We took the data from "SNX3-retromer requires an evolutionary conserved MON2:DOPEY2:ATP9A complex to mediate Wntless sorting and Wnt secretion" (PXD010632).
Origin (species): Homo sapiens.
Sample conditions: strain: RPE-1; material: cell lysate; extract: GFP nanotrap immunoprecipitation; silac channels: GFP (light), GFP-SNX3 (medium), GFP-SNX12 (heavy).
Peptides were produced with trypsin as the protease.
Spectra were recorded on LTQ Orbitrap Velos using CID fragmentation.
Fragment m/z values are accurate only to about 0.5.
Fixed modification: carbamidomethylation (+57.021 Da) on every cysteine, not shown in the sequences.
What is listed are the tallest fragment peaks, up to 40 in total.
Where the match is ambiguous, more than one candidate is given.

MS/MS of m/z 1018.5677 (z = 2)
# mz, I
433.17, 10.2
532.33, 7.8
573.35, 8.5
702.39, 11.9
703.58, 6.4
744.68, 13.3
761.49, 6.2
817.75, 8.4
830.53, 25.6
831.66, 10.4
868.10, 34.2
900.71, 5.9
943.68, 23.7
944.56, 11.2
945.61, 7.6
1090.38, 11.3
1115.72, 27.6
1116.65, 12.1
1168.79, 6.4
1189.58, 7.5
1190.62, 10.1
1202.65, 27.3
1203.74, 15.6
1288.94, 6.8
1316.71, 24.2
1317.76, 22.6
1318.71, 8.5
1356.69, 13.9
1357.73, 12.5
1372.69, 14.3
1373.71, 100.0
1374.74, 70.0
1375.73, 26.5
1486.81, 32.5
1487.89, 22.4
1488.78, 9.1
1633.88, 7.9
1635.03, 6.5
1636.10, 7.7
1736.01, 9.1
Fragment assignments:
- 573.35: y4
- 702.39: y5 +E
- 830.53: y6 +Q
- 943.68: y7 +I
- 1115.72: y9 +TA
- 1202.65: y10 +S
- 1316.71: y11 +N
- 1373.71: y12 +G
- 1486.81: y13 +I
- 1633.88: y14 +F
- 817.75: y14(2+)
- 868.10: y15(2+) +T
- 1356.69: y12-NH3
- 532.33: b5-H2O
- 1189.58: b12-NH3
- 703.58: y5 13C
- 831.66: y6 13C
- 944.56: y7 13C
- 1116.65: y9 13C
- 1203.74: y10 13C
- 1317.76: y11 13C
- 1357.73: y12-NH3 13C
- 1374.74: y12 13C
- 1487.89: y13 13C
- 1635.03: y14 13C
Peptide candidates:
  MAVTFIGNSTAIQELFK[+4.0251]R[+6.0201]	very high, 99%
Modifications: a SILAC label on K17 and a heavy SILAC label on R18; Molecular formula: C85[13C]6H144[2H]4N24O26S; Precursor mass error: +1.9 ppm; Bond coverage: 11 of 17; Taxon: Homo sapiens; Measured neutral mass: 2035.121 Da